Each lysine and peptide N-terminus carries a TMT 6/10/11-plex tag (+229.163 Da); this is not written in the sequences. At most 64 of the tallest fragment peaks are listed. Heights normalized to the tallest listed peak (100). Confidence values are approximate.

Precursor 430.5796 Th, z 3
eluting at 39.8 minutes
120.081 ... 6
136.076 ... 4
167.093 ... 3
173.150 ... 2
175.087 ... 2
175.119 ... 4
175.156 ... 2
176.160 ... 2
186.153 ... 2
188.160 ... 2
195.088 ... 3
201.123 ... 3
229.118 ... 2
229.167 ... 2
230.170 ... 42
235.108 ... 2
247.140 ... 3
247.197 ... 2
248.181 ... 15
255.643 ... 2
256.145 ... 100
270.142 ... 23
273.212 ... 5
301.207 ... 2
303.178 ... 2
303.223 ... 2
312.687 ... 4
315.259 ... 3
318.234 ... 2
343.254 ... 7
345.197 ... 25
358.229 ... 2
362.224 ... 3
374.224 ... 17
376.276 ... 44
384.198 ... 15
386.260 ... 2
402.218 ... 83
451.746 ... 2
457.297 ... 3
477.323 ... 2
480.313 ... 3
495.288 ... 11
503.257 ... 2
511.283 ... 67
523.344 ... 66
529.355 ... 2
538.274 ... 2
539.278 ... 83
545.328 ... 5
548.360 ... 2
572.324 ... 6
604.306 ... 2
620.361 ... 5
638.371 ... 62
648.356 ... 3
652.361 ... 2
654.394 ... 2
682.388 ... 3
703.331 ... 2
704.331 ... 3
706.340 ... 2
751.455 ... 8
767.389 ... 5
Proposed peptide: DGHIDFK 0.99
PTMs: only the fixed ones; Elemental formula: C53[13C]8H94N12[15N]2O16; Theoretical neutral mass: 1288.7181 Da; Bond coverage: 6 of 6; Neutral mass: 1288.717 Da; Order not shown by the fragments: none
Marked peaks: 376.276: y1 | 523.344: y2 | 638.371: y3 | 751.455: y4 | 345.197: b1 | 402.218: b2 | 539.278: b3 | 270.142: b3^2 | 652.361: b4 | 767.389: b5 | 384.198: b5^2 | 620.361: y3-H2O | 374.224: a2 | 511.283: a3 | 167.093: int(GH-CO) | 195.088: int(GH) | 201.123: int(ID-CO) | 229.118: int(ID) | 120.081: immonium F | 230.170: whole tag

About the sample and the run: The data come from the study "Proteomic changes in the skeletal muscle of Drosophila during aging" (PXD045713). This sample is of Drosophila melanogaster origin. Sample conditions: run type: fraction series; strain: w1118; material: thorax (skeletal muscle), male; mixed conditions: age 1 week and 8 weeks; fraction: 12. The digest was prepared with trypsin. Instrument = Orbitrap Fusion; fragmentation = HCD.